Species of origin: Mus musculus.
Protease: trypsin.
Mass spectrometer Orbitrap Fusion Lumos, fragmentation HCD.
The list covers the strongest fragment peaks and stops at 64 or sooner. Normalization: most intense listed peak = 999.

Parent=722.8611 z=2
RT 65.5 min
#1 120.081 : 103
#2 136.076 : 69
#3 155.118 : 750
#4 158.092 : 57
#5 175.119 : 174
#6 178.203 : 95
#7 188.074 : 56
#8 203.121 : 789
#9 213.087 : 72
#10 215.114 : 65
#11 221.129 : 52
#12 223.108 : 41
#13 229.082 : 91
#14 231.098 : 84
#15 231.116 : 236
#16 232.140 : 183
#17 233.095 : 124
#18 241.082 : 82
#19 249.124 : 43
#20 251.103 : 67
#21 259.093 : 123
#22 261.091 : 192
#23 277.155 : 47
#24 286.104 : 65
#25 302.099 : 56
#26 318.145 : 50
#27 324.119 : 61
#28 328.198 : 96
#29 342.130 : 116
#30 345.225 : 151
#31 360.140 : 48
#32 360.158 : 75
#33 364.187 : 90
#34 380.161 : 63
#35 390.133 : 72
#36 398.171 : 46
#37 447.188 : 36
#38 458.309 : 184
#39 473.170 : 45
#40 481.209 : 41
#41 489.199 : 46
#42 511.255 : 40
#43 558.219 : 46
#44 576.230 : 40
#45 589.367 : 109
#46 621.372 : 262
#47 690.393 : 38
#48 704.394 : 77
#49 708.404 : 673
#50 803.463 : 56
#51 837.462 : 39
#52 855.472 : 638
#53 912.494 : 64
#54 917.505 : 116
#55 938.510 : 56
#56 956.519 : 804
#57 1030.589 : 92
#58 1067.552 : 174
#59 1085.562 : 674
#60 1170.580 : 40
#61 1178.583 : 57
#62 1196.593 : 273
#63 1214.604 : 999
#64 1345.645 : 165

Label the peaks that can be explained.
y1 +R	175.119
y2 +G	232.140
y3 +L	345.225
y4 +L	458.309
y5 +Y	621.372
y6 +S	708.404
y7 +F	855.472
y8 +T	956.519
y9 +E	1085.562
y10 +E	1214.604
y11 +M	1345.645
b2 +VM	231.116
b3 +E	360.158
b4 +E	489.199
y1-17	158.092
y2-17	215.114
y3-17	328.198
y6-18	690.393
y7-18	837.462
y8-18	938.510
y9-18	1067.552
y10-18	1196.593
a2	203.121
internal-ET-18	213.087
internal-TF-28	221.129
internal-SY-28	223.108
internal-ET	231.098
internal-ME-28	233.095
internal-EE-18	241.082
internal-TF	249.124
internal-SY	251.103
internal-EE	259.093
internal-ME	261.091
internal-YL	277.155
internal-EET-18	342.130
internal-EET	360.140
internal-SYL	364.187
internal-FSY-18	380.161
internal-MEE	390.133
internal-FSY	398.171
internal-FSYL	511.255
F immonium	120.081
Y immonium	136.076

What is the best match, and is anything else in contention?
VMEETFSYLLGR
P(correct): 99%
Could also be: none found

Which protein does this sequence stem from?
Arginase-1 (Arg1, Q61176), residues 211 to 222.